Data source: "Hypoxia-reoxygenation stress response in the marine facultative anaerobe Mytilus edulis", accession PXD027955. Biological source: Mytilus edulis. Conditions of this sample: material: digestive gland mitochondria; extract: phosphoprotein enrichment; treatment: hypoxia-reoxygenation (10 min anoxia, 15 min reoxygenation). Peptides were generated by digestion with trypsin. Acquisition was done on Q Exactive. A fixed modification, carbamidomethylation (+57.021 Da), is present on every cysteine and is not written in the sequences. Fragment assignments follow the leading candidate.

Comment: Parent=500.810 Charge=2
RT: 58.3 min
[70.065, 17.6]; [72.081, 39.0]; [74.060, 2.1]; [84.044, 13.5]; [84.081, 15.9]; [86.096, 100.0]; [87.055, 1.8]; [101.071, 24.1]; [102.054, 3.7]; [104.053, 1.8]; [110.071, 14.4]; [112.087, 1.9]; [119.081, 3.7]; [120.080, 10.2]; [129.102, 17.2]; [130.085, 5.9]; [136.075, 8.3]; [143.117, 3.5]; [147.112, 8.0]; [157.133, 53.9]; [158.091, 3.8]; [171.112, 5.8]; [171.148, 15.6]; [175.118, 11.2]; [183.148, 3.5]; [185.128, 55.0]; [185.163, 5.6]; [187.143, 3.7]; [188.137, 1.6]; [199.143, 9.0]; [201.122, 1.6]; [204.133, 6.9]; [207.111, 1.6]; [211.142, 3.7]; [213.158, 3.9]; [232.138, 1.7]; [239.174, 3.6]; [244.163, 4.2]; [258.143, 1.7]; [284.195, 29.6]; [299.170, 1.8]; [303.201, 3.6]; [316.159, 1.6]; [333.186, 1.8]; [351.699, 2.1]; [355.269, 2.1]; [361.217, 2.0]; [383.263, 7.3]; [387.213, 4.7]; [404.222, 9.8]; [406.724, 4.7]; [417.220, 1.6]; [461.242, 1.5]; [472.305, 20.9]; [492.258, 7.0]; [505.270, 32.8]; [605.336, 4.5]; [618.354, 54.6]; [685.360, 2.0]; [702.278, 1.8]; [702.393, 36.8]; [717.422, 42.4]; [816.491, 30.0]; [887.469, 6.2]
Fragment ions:
- 175.118: y1
- 232.138: y2
- 333.186: y3
- 404.222: y4
- 505.270: y5
- 618.354: y6
- 717.422: y7
- 816.491: y8
- 185.128: b2
- 284.195: b3
- 383.263: b4
- 158.091: y1-17
- 316.159: y3-17
- 157.133: a2
- 355.269: a4
- 171.148: internal VV-28
- 185.163: internal IV-28
- 199.143: internal VV
- 213.158: internal IV
- 72.081: immonium V
- 74.060: immonium T
- 86.096: immonium L/I
- 112.087: immonium R-17
Sequence: AIVVITATGR, 99%
Monoisotopic mass: 999.6077 Da; Intensity explained: 64%; Bond coverage: 8 of 9; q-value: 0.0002; Taxon: Mytilus edulis